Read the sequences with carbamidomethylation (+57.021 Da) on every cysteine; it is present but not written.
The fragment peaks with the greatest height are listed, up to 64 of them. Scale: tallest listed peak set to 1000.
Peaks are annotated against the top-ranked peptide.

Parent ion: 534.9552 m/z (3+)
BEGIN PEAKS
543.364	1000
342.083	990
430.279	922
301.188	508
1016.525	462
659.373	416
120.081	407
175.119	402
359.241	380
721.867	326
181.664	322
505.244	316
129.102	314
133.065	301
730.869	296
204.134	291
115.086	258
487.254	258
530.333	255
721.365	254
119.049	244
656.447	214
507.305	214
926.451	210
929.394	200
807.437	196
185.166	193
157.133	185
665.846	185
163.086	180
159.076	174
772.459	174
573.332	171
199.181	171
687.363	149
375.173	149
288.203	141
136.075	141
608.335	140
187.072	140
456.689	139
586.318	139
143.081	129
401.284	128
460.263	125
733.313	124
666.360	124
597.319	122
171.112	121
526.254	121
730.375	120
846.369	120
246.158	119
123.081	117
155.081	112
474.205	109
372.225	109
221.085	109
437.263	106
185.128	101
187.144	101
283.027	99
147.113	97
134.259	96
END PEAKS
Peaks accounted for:
y1 175.12
y2 246.16
y3 359.24
y4 430.28
y5 543.36
y6 656.45
b3 375.17
b8 846.37
Candidates:
1. LM[Oxidation]NLGEGDTLLAIAR: 99%
Modified residues: oxidation on M2; Calculated mass: 1601.8447 Da; Precursor error: -0.6 ppm; Intensity explained: 22%; Bonds covered: 8 of 14; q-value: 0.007; Species: Mycobacterium tuberculosis; Measured neutral mass: 1601.844 Da; Stretches of unproven order: L1-N3, L4-D8

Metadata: Sample from Mycobacterium tuberculosis H37Rv. Digestion: trypsin. Recorded on Orbitrap Eclipse.